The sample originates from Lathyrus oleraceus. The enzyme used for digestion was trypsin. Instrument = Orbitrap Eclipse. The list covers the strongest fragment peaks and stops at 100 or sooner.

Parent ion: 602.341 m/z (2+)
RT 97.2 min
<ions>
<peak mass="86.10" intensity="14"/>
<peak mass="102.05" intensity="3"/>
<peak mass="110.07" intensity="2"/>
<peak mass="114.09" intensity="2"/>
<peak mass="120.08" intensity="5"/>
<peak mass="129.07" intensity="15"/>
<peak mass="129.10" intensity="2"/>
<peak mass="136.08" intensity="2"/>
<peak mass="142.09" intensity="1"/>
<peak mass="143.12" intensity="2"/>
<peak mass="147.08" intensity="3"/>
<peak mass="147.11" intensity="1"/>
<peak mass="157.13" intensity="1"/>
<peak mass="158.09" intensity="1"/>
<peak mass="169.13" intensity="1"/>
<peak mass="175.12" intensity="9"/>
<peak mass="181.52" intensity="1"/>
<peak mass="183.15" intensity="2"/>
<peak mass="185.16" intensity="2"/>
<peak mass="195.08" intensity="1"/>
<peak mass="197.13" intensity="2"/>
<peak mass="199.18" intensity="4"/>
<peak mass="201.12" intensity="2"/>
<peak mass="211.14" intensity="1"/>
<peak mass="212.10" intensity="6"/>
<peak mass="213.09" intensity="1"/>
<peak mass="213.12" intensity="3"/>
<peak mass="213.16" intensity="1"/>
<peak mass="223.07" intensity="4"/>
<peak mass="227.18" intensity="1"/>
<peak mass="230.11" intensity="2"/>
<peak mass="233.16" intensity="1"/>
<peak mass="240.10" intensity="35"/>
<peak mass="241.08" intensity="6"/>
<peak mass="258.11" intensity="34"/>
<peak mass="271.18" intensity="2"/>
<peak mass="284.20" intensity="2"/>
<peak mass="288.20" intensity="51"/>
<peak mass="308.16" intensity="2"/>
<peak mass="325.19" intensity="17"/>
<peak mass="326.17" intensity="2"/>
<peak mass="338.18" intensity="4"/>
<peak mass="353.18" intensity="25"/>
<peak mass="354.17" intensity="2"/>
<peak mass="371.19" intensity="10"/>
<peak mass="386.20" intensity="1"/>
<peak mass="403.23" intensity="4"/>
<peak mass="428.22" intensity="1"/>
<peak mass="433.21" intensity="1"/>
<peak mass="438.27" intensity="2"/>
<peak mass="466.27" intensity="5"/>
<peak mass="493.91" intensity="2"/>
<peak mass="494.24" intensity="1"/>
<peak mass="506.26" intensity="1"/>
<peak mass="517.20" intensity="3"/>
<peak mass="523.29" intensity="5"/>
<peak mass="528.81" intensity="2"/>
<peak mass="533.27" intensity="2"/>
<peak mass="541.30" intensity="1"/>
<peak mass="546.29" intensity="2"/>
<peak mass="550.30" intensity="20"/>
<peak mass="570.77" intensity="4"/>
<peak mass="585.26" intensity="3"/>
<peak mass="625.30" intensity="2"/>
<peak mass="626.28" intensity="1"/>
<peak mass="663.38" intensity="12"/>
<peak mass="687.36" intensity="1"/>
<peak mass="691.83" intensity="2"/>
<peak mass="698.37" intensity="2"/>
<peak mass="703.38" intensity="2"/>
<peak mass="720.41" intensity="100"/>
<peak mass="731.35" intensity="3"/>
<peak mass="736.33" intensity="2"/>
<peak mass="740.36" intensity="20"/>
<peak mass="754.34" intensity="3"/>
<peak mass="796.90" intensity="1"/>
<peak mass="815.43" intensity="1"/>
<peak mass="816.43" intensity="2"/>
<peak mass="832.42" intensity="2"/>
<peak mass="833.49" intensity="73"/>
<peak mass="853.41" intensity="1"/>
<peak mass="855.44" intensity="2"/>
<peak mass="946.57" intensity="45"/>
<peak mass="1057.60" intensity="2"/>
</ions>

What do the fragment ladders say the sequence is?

Precursor neutral mass is 1202.667 Da (m/z 602.341, charge state 2+).

y series (read from the C-terminus; start 19.018, water plus a proton):
y1 175.12: +156.10 = R
y2 288.20: +113.08 = L/I
y3 403.23: +115.03 = D
y4 550.30: +147.07 = F
y5 663.38: +113.08 = L/I
y6 720.41: +57.03 = G
y7 833.49: +113.08 = L/I
y8 946.57: +113.08 = L/I
Difference between MH+ and the last y ion: 257.10 = a gap that may be A + W, or E + Q (this step gives no order)

In the b series, reading runs from the N-terminus and begins at a proton (1.007):
b2 258.11: +257.10 = a gap that may be A + W, or C(+57.02) + P, or E + Q (this step gives no order)
b3 371.19: +113.08 = L/I
b5 541.30: +170.11 = a gap that may be A + V, or G + L/I (this step gives no order)

These steps get as far as [257.10]LLGLFDLR, leaving the gaps open. Any L could be I.

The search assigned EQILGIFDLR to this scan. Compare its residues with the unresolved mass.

EQ weighs 257.101, for the gap of 257.10.
Its calculated mass is 1202.666 Da, and the precursor gives 1202.667.

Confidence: 0.99
Ions assigned:
m/z 86.10: immonium L/I
m/z 102.05: a1+
m/z 120.08: immonium F
m/z 158.09: y1-NH3+
m/z 175.12: y1+
m/z 199.18: int IL-CO
m/z 227.18: int IL
m/z 230.11: a2+
m/z 240.10: b2-H2O+
m/z 241.08: b2-NH3+
m/z 258.11: b2+
m/z 271.18: y2-NH3+
m/z 284.20: int ILG
m/z 288.20: y2+
m/z 353.18: b3-H2O+
m/z 354.17: b3-NH3+
m/z 371.19: b3+
m/z 386.20: y3-NH3+
m/z 403.23: y3+
m/z 433.21: int GIFD
m/z 466.27: b4-H2O+
m/z 523.29: b5-H2O+
m/z 528.81: y9-H2O++
m/z 533.27: y4-NH3+
m/z 541.30: b5+
m/z 550.30: y4+
m/z 663.38: y5+
m/z 703.38: y6-NH3+
m/z 720.41: y6+
m/z 833.49: y7+
m/z 946.57: y8+
m/z 1057.60: y9-NH3+